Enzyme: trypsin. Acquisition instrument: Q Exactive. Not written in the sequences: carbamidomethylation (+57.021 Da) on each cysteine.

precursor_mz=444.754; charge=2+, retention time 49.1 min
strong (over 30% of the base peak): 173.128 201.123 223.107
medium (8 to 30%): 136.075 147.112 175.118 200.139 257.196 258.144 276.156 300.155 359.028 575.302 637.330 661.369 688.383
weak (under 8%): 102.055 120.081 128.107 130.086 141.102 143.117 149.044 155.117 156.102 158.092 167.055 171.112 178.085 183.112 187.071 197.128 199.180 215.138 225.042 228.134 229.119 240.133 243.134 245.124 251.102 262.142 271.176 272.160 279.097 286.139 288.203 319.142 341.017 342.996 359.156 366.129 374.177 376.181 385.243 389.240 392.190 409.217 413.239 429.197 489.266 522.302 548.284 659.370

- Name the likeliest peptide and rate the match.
  SLLGEIEK
How sure: 98%

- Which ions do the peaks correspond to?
  102.055 imm E
130.086 y1-NH3
143.117 internal-LG-CO
147.112 y1
171.112 internal-LG
173.128 a2
183.112 b2-H2O
187.071 internal-GE
201.123 b2
215.138 internal-EI-CO
243.134 internal-EI
258.144 y2-H2O
276.156 y2
300.155 internal-LGE
389.240 y3
413.239 internal-LLGE
429.197 internal-GEIE
575.302 y5
688.383 y6
Probably mixed in: SYDIFSR [z=2] - y1 175.118, b2 251.102, b3 366.129, y3 409.217, y4 522.302, y5 637.330